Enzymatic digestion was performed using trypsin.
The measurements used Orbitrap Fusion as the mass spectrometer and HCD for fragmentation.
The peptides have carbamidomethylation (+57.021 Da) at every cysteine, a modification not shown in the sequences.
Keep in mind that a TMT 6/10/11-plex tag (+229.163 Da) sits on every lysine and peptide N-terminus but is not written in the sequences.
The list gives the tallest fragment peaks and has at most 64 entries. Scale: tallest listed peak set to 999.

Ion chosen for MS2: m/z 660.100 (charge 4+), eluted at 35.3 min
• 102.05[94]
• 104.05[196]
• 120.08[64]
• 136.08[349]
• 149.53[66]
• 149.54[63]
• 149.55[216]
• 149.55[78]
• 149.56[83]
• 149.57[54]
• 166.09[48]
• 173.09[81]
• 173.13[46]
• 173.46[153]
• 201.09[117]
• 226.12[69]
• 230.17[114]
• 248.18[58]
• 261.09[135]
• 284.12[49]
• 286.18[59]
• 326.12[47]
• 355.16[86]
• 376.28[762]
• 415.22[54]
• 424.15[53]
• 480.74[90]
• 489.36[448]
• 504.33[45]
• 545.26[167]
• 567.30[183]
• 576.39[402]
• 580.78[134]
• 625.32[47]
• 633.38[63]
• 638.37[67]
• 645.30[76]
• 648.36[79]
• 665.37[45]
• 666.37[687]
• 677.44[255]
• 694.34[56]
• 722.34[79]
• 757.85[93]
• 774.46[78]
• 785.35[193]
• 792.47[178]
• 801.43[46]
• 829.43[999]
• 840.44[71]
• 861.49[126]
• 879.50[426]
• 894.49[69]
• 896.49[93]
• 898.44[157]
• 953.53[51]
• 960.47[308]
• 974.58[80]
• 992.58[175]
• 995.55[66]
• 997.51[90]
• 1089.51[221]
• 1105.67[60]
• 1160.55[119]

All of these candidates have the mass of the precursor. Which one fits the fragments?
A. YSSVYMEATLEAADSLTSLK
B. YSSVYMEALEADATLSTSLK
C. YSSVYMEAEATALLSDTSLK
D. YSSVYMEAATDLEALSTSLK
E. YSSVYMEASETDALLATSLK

YSSVYMEAEATALLSDTSLK, option C.

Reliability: 99%
Fragment assignments:
  376.28 y1
  489.36 y2
  576.39 y3
  677.44 y4
  792.47 y5
  879.50 y6
  992.58 y7
  1105.67 y8
  567.30 b3
  666.37 b4
  829.43 b5
  960.47 b6
  1089.51 b7
  1160.55 b8
  774.46 y5-18
  861.49 y6-18
  974.58 y7-18
  648.36 b4-18
  638.37 a4
  801.43 a5
  173.09 int. AT
  201.09 int. EA
  261.09 int. ME
  286.18 int. TAL
  424.15 int. YME
  102.05 imm. E
  104.05 imm. M
  136.08 imm. Y
  230.17 whole tag